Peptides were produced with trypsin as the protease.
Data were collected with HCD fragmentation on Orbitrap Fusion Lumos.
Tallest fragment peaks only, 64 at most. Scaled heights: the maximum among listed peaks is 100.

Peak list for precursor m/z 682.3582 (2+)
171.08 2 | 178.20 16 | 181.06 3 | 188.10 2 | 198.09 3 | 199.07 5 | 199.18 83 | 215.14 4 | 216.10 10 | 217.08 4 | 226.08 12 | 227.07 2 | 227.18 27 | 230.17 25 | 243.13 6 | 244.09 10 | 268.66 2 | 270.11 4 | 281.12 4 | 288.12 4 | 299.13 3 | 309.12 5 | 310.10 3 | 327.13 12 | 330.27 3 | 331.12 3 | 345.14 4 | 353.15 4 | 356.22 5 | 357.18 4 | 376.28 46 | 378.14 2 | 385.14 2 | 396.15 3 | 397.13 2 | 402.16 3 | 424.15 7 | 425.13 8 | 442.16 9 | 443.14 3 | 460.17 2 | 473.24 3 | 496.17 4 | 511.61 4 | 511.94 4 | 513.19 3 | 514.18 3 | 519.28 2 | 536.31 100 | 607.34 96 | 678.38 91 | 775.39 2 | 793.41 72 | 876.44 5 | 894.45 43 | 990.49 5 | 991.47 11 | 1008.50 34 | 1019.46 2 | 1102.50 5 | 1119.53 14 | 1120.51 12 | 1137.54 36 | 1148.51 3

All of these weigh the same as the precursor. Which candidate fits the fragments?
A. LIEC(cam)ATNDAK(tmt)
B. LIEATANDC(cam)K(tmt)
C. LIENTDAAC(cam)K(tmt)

C = LIENTDAAC(cam)K(tmt). Totals of matched b and y ions: 5 for A, 6 for B and 10 for C.

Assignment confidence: 0.99
Labelled peaks:
- int NT-CO, 188.10
- int NT-H2O, 198.09
- int TD-H2O, 199.07
- a_2, 199.18
- int IE-CO, 215.14
- int NT, 216.10
- int TD, 217.08
- int EN-H2O, 226.08
- b_2, 227.18
- tag ion, 230.17
- int IE, 243.13
- int EN, 244.09
- int TDA-H2O, 270.11
- int TDA, 288.12
- int ENT-H2O, 327.13
- int NTD, 331.12
- int ENT, 345.14
- b_3, 356.22
- int IEN, 357.18
- y_1, 376.28
- int NTDA, 402.16
- int ENTD, 460.17
- y_2-NH3, 519.28
- y_2, 536.31
- y_3, 607.34
- y_4, 678.38
- y_5-H2O, 775.39
- y_5, 793.41
- y_6-H2O, 876.44
- y_6, 894.45
- y_7-H2O, 990.49
- y_7-NH3, 991.47
- y_7, 1008.50
- y_8-H2O, 1119.53
- y_8-NH3, 1120.51
- y_8, 1137.54